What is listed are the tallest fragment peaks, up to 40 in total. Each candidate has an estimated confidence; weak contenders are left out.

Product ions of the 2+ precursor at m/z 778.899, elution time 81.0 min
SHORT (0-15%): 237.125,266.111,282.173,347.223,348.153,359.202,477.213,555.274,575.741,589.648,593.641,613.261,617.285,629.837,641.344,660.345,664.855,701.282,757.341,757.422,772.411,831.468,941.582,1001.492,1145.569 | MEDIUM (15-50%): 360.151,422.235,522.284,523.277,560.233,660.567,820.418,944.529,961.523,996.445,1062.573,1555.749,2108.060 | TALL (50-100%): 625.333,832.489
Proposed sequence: EFAFTEPLVTFQK
Confidence: good
Modified residues: none | Formula: C75H109N15O21 | Bonds covered: 5 of 12 | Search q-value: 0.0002 | Protein: Centrosomal protein of 55 kDa (CEP55, E1B8M0)
Explained peaks: b3 at 348.153 | y3 at 422.235 | b4-H2O at 477.213 | y9-NH3^2+ at 523.277 | y7 at 832.489 | y8 at 961.523 | y9 at 1062.573

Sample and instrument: Species sampled: Bos taurus. Protease for the digest: trypsin. Spectra were acquired on timsTOF Pro.